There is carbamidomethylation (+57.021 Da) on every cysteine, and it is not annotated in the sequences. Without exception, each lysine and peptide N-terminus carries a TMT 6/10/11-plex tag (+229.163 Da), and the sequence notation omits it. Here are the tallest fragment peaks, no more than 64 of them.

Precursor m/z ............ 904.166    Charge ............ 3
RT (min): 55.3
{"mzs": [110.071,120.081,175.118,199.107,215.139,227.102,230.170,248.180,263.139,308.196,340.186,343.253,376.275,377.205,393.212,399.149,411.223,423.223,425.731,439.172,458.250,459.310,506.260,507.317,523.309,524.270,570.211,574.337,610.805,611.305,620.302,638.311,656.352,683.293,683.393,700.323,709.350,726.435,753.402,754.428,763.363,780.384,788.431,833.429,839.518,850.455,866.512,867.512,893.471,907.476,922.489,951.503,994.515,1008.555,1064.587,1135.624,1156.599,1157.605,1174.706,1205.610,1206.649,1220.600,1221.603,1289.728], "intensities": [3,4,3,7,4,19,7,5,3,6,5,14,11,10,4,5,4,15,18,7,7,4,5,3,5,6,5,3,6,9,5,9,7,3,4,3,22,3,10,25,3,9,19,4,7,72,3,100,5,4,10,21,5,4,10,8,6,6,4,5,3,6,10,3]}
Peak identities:
m/z 175.118: y1 +R
m/z 458.250: y3 +PW
m/z 656.352: y5 +PT
m/z 753.402: y6 +P
m/z 377.205: y6++
m/z 850.455: y7 +P
m/z 425.731: y7++
m/z 951.503: y8 +T
m/z 1064.587: y9 +L
m/z 1135.624: y10 +A
m/z 922.489: y17++
m/z 343.253: b1 +L
m/z 683.393: b4 +PEN
m/z 754.428: b5 +A
m/z 867.512: b6 +L
m/z 1174.706: b9 +PPL
m/z 1289.728: b10 +D
m/z 833.429: y7-NH3
m/z 726.435: a5
m/z 839.518: a6
m/z 199.107: int. TP
m/z 215.139: int. LT
m/z 227.102: int. PE
m/z 308.196: int. LPP
m/z 393.212: int. TPPP
m/z 423.223: int. PPLD
m/z 524.270: int. PPLDT
m/z 638.311: int. PPLDTN
m/z 230.170: cleaved tag
Candidate: LPENALPPLDTNAALTPPPTPWR
Confidence: 0.99
Alternative assignments: n/a
PTMs: only the fixed ones
Calculated monoisotopic mass: 2709.4693 Da
Matched intensity: 67%
Bond coverage: 14 of 22
From protein: Gamma-glutamylcyclotransferase (E8L03_04625, A0ABX6NCC8)
Protein positions: 77-99
Species: Oceanidesulfovibrio marinus
Stretches of unproven order: P2-N4, P7-L9, T11-A13, P19-T20, P21-W22

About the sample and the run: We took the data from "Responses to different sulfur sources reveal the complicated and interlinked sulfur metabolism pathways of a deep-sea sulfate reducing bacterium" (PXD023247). Sample: Oceanidesulfovibrio marinus. Conditions of this sample: run type: fraction series; strain: CS1; material: cells. The protease here was trypsin. MS2 spectra: HCD, acquired on Q Exactive Plus.